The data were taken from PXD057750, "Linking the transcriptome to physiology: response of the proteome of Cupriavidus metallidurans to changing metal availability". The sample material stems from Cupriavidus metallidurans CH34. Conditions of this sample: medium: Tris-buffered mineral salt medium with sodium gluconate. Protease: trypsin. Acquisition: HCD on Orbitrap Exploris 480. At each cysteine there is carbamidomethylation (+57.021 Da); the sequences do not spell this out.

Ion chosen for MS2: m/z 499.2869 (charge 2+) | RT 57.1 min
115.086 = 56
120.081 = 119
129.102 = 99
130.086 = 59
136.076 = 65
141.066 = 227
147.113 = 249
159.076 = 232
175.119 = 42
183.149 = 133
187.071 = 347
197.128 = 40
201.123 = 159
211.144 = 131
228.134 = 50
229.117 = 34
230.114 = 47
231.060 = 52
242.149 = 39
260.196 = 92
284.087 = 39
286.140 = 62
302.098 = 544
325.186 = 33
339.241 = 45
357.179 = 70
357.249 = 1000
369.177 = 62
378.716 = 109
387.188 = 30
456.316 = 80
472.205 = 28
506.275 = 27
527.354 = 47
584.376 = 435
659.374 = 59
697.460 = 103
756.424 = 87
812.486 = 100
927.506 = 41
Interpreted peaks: {"147.113": "y1+ +K", "260.196": "y2+ +L", "659.374": "y6+", "756.424": "y7+ +P", "378.716": "y7++", "242.149": "b3+ +AGL", "129.102": "y1-H2O+", "130.086": "y1-NH3+"}
Peptide: AGLPGDVQLK [0.90]
PTMs: none
Formula: C44H76N12O14
Theoretical neutral mass: 996.5604 Da
Precursor mass error: -1.1 ppm
Bond coverage: 4 of 9
Source protein: Conserved AdoMet-dependent methyltransferase with RNA interaction domain (ycbY, Q1LJ36)
Protein positions: 292-301
Observed mass: 996.559 Da
Order not fixed by the main ion series: A1-L3, G5-Q8
Apparently also in the isolation window: ADDLGAVPLK, 2+, precursor 499.78. Ions: b2+ 187.071, b3+ 302.098, y3+ 357.249, y4+ 456.316, b5+ 472.205, y5+ 527.354, y6+ 584.376, y7+ 697.460, y8+ 812.486